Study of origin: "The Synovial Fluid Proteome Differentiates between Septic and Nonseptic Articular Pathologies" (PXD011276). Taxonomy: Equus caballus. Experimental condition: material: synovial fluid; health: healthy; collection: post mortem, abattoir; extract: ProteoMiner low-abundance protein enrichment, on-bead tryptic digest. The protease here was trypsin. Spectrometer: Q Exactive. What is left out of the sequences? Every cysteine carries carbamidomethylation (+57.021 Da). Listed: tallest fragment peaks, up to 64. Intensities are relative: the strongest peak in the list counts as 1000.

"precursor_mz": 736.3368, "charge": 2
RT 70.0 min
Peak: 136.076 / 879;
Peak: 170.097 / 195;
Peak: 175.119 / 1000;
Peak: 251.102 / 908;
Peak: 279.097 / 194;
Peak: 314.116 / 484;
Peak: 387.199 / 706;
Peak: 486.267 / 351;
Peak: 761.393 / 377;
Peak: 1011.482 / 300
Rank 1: [Gln->pyro-Glu]-QAMFSYFQVPDR
Confidence: near certain, 99%
Close rivals: none found
PTMs: cyclisation to pyroglutamate on the N-terminus | Theoretical neutral mass: 1470.6602 Da | Precursor error: -0.8 ppm | Matched intensity: 93% | Cleavages seen: 6 of 11 | From protein: N-acetyl-D-glucosamine kinase (NAGK, A0A3Q2HGK0) | Protein's organism: Equus caballus | Observed mass: 1470.659 Da
Identified fragments:
136.076 imm Y
175.119 y1
251.102 int SY
314.116 b3
387.199 y3
486.267 y4
761.393 y6
1011.482 y8